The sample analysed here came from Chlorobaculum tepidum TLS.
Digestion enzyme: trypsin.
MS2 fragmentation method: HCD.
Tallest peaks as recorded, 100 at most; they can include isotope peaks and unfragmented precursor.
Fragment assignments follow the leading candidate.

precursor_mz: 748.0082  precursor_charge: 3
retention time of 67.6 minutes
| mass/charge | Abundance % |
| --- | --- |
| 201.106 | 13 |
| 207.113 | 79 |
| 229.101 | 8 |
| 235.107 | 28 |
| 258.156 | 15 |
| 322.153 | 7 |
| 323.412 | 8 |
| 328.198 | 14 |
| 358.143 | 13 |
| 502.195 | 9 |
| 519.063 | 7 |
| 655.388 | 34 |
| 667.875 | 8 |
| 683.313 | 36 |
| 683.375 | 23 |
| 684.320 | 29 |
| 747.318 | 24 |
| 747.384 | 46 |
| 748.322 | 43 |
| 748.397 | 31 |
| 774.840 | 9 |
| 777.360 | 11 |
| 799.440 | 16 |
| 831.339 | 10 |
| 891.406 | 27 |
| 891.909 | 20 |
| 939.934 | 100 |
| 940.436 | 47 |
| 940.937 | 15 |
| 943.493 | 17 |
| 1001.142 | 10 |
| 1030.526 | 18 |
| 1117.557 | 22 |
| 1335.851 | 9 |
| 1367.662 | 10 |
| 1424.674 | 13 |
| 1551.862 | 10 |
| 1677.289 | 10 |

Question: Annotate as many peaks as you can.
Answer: {"201.106": "int(PM-CO)", "207.113": "a2", "229.101": "int(PM)", "235.107": "b2", "328.198": "y6^2", "358.143": "int(PME)", "502.195": "int(PMEGS)", "655.388": "y6", "777.360": "y16^2", "799.440": "y8", "891.406": "y18^2", "891.909": "y18^2 13C", "939.934": "y19^2", "940.436": "y19^2 13C", "940.937": "y19^2 13C2", "943.493": "y10", "1030.526": "y11", "1117.557": "y12", "1367.662": "y14", "1424.674": "y15"}

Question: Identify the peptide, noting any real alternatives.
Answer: AYEPPMEGSYSSGSGSPARPSK - almost certain, 99%

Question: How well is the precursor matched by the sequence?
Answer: The calculated m/z is 748.0075, so the error is +0.9 ppm.

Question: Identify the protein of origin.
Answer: ATP-dependent Clp protease, ATP-binding subunit ClpC (clpC, Q8KFX9), residues 149 to 170.

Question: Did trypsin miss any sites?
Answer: No.

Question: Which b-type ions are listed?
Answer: b2.